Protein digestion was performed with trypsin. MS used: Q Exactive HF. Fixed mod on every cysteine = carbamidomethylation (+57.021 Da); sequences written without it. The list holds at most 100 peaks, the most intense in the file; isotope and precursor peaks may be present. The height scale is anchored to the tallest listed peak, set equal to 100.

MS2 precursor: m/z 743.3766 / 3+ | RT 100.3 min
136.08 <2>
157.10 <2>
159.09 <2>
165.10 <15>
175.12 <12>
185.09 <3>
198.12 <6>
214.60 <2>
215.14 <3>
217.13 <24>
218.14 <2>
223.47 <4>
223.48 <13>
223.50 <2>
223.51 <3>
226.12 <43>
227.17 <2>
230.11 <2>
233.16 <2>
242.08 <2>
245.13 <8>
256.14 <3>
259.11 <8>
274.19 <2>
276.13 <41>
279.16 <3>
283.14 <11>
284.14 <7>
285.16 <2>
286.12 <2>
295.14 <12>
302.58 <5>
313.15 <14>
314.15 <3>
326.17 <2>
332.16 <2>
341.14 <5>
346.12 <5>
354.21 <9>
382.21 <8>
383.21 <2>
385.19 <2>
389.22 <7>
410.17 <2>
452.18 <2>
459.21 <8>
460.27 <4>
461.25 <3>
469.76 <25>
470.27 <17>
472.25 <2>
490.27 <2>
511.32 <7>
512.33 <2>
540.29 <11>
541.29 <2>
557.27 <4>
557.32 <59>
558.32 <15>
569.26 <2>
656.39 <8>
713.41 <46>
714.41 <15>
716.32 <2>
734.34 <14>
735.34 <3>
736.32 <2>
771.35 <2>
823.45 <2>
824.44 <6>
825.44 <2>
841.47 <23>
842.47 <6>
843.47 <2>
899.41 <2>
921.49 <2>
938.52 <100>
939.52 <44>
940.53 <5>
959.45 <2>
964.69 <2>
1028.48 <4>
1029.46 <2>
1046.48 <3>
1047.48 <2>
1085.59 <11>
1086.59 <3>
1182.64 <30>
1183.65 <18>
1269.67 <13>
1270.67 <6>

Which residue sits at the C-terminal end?
R = arginine.

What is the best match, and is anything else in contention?
1) FQLTEDPQSPFPQGVPWVR (99%)

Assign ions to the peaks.
int(GV) (157.10), Imm-W (159.09), y(1)+ (175.12), int(SP) (185.09), int(PQ-CO) (198.12), int(LT) (215.14), int(PF-CO) (217.13), int(PF-CO) isotope (218.14), int(PQ) (226.12), int(PF) (245.13), int(PW-CO) (256.14), b(2)-NH3+ (259.11), y(2)+ (274.19), b(2)+ (276.13), y(4)++ (279.16), int(PQG) (283.14), int(PW) (284.14), int(QGV) (285.16), int(PQS-H2O) (295.14), int(PQS) (313.15), int(SPF-H2O) (314.15), int(SPF) (332.16), int(DPQ) (341.14), int(TED) (346.12), int(PQGV) (382.21), int(VPW) (383.21), b(3)+ (389.22), int(LTED) (459.21), y(3)+ (460.27), y(8)-NH3++ (461.25), y(8)++ (469.76), y(8)++ isotope (470.27), b(4)-H2O+ (472.25), b(4)+ (490.27), y(4)-NH3+ (540.29), y(4)-NH3+ isotope (541.29), int(PQSPF) (557.27), y(4)+ (557.32), y(4)+ isotope (558.32), y(5)+ (656.39), y(6)+ (713.41), y(6)+ isotope (714.41), b(6)-H2O+ (716.32), b(6)+ (734.34), b(6)+ isotope (735.34), y(7)-NH3+ (824.44), y(7)-NH3+ isotope (825.44), y(7)+ (841.47), y(7)+ isotope (842.47), y(7)+ 2nd isotope (843.47), y(8)-NH3+ (921.49), y(8)+ (938.52), y(8)+ isotope (939.52), y(8)+ 2nd isotope (940.53), b(8)+ (959.45), b(9)+ (1046.48), b(9)+ isotope (1047.48), y(9)+ (1085.59), y(9)+ isotope (1086.59), y(10)+ (1182.64), y(10)+ isotope (1183.65), y(11)+ (1269.67), y(11)+ isotope (1270.67)

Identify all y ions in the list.
y1, y2, y3, y4, y5, y6, y7, y8, y9, y10 and y11.

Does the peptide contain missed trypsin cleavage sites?
Zero.